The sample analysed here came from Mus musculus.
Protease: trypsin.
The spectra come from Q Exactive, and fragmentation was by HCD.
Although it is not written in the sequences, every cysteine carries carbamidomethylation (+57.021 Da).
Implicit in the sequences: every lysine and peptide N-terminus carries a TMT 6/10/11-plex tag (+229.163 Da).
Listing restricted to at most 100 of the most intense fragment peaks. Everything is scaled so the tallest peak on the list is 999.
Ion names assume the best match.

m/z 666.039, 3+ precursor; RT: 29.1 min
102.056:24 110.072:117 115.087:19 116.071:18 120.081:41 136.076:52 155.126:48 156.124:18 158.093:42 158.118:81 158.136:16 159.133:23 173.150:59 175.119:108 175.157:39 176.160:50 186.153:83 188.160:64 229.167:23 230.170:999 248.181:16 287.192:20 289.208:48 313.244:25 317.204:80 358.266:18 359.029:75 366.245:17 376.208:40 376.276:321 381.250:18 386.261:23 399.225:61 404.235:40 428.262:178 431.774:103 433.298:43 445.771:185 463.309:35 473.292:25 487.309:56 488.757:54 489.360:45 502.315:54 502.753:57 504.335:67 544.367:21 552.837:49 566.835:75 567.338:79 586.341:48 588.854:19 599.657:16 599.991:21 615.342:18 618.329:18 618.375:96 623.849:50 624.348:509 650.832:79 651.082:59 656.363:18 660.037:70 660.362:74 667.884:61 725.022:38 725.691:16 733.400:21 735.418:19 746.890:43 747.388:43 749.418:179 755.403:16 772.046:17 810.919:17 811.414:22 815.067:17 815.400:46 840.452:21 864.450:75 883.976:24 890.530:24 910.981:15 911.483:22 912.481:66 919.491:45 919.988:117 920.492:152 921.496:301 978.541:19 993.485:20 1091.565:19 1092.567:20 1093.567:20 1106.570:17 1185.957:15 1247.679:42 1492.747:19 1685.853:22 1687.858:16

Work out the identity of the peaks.
mz,ion
376.276,y1
504.335,y2
618.375,y3
749.418,y4
864.450,y5
993.485,y6
1106.570,y7
840.452,y10²⁺
317.204,b1
404.235,b2
381.250,b3²⁺
890.530,b4
445.771,b4²⁺
502.315,b5²⁺
566.835,b6²⁺
1247.679,b7
624.348,b7²⁺
746.890,b9²⁺
810.919,b10²⁺
358.266,y1-H2O
487.309,y2-NH3
615.342,b7-H2O²⁺
289.208,a1
660.037,p-H2O³⁺
660.362,p-NH3³⁺
102.056,imm(E)
230.170,tag ion
567.338,b6²⁺ isotope
747.388,b9²⁺ isotope
811.414,b10²⁺ isotope

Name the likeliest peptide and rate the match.
1. SSKELEDMNQK, 0.99

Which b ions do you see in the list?
b1, b2, b3, b4, b5, b6, b7, b9 and b10.

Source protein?
Troponin I, fast skeletal muscle (Tnni2, P13412), residues 89 to 99.

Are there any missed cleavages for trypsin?
The peptide has 1, after K3.